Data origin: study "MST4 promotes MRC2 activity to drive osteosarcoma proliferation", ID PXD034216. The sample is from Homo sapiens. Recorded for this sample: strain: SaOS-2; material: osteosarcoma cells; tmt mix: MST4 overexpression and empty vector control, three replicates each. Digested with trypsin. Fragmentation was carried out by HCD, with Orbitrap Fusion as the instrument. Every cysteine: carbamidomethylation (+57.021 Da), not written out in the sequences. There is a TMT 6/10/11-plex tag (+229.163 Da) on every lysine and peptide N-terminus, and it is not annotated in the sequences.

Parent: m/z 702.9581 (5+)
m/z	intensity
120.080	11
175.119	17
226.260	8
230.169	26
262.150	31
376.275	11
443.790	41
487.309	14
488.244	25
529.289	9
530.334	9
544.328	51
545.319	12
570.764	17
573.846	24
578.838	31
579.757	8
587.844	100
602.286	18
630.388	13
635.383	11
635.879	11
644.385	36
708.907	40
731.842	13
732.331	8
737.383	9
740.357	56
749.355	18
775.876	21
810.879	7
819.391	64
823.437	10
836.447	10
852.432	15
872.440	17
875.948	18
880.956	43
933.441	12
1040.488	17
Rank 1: KALDSNSLENDDLSAPGREPGHFNPESR (confident, 99%)
Mods: only the fixed ones | Elemental formula: C143[13C]8H238N42[15N]2O52 | Monoisotopic mass: 3509.7541 Da | Precursor mass error: +0.0 ppm | Intensity explained: 82% | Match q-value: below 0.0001 | From protein: Leucine-rich repeat flightless-interacting protein 1 (LRRFIP1, Q32MZ4) | Residues: 762-789 | Observed mass: 3509.754 Da | Order taken from the database: K1-D4, N10-D11, P16-E19, P20-H22, P25-E26
Fragment annotation: imm. F = 120.08, y(1) = 175.12, whole tag = 230.17, y(2) = 262.15, b(4)^2 = 443.79, b(5)^2 = 487.31, y(4) = 488.24, b(6)^2 = 544.33, b(7)-18^2 = 578.84, b(7)^2 = 587.84, y(5) = 602.29, b(8)-18^2 = 635.38, b(8)-17^2 = 635.88, b(8)^2 = 644.39, b(9)^2 = 708.91, y(13)-17^2 = 731.84, y(6)-17 = 732.33, y(13)^2 = 740.36, y(6) = 749.36, y(14)^2 = 775.88, y(15)-17^2 = 810.88, y(15)^2 = 819.39, b(11)^2 = 823.44, b(12)-17^2 = 872.44, b(12)^2 = 880.96, y(17)^2 = 933.44, y(9) = 1040.49